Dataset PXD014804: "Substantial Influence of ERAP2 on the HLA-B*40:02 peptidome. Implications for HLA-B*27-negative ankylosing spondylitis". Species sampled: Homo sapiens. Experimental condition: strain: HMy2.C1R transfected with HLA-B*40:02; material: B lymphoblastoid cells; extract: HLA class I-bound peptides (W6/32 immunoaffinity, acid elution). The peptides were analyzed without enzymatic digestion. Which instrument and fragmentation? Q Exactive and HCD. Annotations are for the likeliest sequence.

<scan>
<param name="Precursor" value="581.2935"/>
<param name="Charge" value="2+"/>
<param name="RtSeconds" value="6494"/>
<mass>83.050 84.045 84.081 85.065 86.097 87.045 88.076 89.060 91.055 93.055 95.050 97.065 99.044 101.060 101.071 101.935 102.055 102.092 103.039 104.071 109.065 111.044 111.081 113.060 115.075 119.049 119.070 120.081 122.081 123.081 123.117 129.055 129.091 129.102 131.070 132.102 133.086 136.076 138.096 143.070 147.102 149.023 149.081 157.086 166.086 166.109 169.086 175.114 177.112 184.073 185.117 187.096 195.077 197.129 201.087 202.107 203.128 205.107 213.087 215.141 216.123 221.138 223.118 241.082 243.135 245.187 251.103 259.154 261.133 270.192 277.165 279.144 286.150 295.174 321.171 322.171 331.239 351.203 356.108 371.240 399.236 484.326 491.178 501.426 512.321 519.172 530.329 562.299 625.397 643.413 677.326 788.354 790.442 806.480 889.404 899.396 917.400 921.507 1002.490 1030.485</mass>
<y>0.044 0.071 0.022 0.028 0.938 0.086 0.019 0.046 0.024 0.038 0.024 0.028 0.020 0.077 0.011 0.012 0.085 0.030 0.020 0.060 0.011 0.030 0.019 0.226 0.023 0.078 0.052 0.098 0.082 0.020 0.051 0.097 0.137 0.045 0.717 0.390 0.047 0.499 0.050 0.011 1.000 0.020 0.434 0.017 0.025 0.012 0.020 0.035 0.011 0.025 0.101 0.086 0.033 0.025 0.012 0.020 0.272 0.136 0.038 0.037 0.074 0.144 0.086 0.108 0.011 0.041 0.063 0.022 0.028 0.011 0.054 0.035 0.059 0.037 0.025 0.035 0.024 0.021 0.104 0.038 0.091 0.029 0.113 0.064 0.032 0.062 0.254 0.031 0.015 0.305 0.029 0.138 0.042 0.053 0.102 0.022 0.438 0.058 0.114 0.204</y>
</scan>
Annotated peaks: 132.102 [y(1) +L] | 245.187 [y(2) +L] | 530.329 [y(4) +RE] | 643.413 [y(5) +L] | 806.480 [y(6) +Y] | 921.507 [y(7) +D] | 241.082 [b(2) +(-17.03)-QE] | 356.108 [b(3) +D] | 519.172 [b(4) +Y] | 788.354 [b(6) +LR] | 917.400 [b(7) +E] | 1030.485 [b(8) +L] | 512.321 [y(4)-H2O] | 625.397 [y(5)-H2O] | 899.396 [b(7)-H2O] | 84.045 [a(1)] | 213.087 [a(2)] | 491.178 [a(4)] | 889.404 [a(7)] | 1002.490 [a(8)] | 399.236 [LRE internal] | 562.299 [YLRE internal] | 86.097 [imm L/I] | 101.071 [imm Q] | 102.055 [imm E] | 136.076 [imm Y]
Peptide matches:
* (-17.03)-QEDYLRELL (99%)
Molecular formula: C52H80N12O18 | Intensity explained: 43% | Backbone bonds with an ion: 7 of 8 | Order taken from the database: Q1-E2